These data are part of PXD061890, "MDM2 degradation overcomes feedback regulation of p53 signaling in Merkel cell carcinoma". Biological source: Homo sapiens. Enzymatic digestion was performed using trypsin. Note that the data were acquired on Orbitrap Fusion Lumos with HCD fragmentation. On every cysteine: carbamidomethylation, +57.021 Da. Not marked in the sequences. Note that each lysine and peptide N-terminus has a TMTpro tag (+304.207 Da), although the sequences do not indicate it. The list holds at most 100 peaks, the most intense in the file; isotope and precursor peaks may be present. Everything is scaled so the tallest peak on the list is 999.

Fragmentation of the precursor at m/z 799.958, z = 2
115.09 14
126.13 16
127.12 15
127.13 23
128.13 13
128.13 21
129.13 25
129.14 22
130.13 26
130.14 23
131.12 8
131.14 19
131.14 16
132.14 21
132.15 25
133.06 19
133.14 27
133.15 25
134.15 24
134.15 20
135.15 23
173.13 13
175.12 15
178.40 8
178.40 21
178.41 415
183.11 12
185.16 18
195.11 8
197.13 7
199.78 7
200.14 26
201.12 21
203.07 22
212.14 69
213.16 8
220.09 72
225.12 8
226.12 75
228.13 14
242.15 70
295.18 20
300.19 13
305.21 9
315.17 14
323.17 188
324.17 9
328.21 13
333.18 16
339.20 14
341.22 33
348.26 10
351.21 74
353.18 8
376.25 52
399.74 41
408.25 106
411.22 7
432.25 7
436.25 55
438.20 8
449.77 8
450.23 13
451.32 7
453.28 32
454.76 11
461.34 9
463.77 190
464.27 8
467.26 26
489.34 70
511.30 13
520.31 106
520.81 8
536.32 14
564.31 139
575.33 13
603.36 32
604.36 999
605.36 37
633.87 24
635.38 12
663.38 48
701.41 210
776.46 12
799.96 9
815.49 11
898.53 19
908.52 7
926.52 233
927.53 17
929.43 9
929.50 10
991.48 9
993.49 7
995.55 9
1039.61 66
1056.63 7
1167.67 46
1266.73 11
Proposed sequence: ALDPPQLQVISN - 0.99
PTMs: only the fixed ones; Formula: C65[13C]7H120N16[15N]2O22; Backbone bonds with an ion: 9 of 11; Taxon: Homo sapiens; Neutral mass: 1597.901 Da; Stretches of unproven order: P5-Q6, S11-N12
Annotated peaks: 126.13 -> reporter ion, 127.12 -> reporter ion, 127.13 -> reporter ion, 128.13 -> reporter ion, 128.13 -> reporter ion, 129.13 -> reporter ion, 129.14 -> reporter ion, 130.13 -> reporter ion, 130.14 -> reporter ion, 131.14 -> reporter ion, 131.14 -> reporter ion, 132.14 -> reporter ion, 132.15 -> reporter ion, 133.14 -> reporter ion, 133.15 -> reporter ion, 134.15 -> reporter ion, 134.15 -> reporter ion, 135.15 -> reporter ion, 173.13 -> int. IS-CO, 183.11 -> int. IS-H2O, 185.16 -> int. VI-CO, 195.11 -> int. PP, 200.14 -> int. QV-CO, 201.12 -> int. IS, 203.07 -> y2-NH3, 213.16 -> int. VI, 220.09 -> y2, 226.12 -> int. PQ, 228.13 -> int. QV, 242.15 -> int. QL, 300.19 -> int. VIS, 305.21 -> tag ion, 315.17 -> y3-H2O, 323.17 -> int. PPQ, 324.17 -> int. PPQ M+1, 333.18 -> y3, 339.20 -> int. PQL, 341.22 -> int. LQV, 348.26 -> a1, 376.25 -> b1, 432.25 -> y4, 436.25 -> int. PPQL, 438.20 -> int. DPPQ, 461.34 -> a2, 467.26 -> int. PQLQ, 489.34 -> b2, 564.31 -> int. PPQLQ, 604.36 -> b3, 605.36 -> b3 M+1, 663.38 -> int. PPQLQV, 701.41 -> b4, 799.96 -> precursor++, 898.53 -> a6, 908.52 -> b6-H2O, 926.52 -> b6, 927.53 -> b6 M+1, 995.55 -> y9, 1039.61 -> b7, 1167.67 -> b8, 1266.73 -> b9